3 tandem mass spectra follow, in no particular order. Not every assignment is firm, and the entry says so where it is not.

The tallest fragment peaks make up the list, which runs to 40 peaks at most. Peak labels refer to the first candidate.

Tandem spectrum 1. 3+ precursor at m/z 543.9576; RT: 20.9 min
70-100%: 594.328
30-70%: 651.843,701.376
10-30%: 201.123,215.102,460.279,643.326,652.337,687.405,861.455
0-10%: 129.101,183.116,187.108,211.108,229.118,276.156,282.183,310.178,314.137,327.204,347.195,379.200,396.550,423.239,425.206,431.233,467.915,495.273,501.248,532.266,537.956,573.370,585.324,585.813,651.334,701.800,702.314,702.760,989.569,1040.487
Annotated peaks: internal VD-CO at 187.108; a_2 at 201.123; b_2-H2O at 211.108; internal VD at 215.102; b_2 at 229.118; y_2 at 276.156; b_3-H2O at 310.178; internal DPT at 314.137; internal PTK at 327.204; y_3 at 347.195; b_4-H2O at 425.206; y_7 2+ at 431.233; y_4 at 460.279; y_8 2+ at 495.273; internal PTKC[+71.0371] at 501.248; parent-H2O 3+ at 537.956; y_5 at 573.370; y_10-H2O 2+ at 585.324; y_10-NH3 2+ at 585.813; y_10 2+ at 594.328; y_11-NH3 2+ at 643.326; y_11 2+ at 651.843; y_6 at 687.405; y_12 2+ at 701.376; y_7 at 861.455; b_9-NH3 at 1040.487
Putative IDs: {"EVVDPTKC[+71.0371]NLLAEK": 0.90}

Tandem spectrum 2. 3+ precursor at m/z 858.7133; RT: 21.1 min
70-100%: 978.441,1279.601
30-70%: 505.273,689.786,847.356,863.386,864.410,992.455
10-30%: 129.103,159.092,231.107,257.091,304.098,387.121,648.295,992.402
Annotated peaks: y_1-H2O at 129.103; imm W at 159.092; y_4 at 505.273; y_14-H2O 2+ at 847.356; y_7 at 864.410; y_8 at 978.441; b_10 at 992.455; y_11 at 1279.601
Putative IDs: {"WSGFSGGAIEC[+71.0371]ETAENTEEC[+71.0371]IAK": 0.60}

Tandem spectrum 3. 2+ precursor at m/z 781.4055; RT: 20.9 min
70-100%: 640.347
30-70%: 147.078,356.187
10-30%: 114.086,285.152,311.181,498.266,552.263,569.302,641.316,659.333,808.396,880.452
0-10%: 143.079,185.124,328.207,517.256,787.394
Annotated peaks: nothing assigned
Putative IDs: unknown

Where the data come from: Organism: Homo sapiens. Cells lysed in 0.5% SDS, acetone-precipitated, reduced (DTT), alkylated (iodoacetamide), trypsin-digested in solution; nanoLC on Acclaim PepMap C18, 30 min 5–55% acetonitrile gradient, Bruker impact II Q-TOF, CaptiveSpray ESI, CID MS/MS. Recorded for this sample: strain: Caco-2 (colon adenocarcinoma); material: cells; treatment: RB-8 peptide (LIIPATSTKFL); dose: 490.625 µg/mL; time: 24 h; medium: DMEM with 10% fetal bovine serum; method: nanoLC-Q-TOF shotgun proteomics. Digestion of the proteins employed trypsin.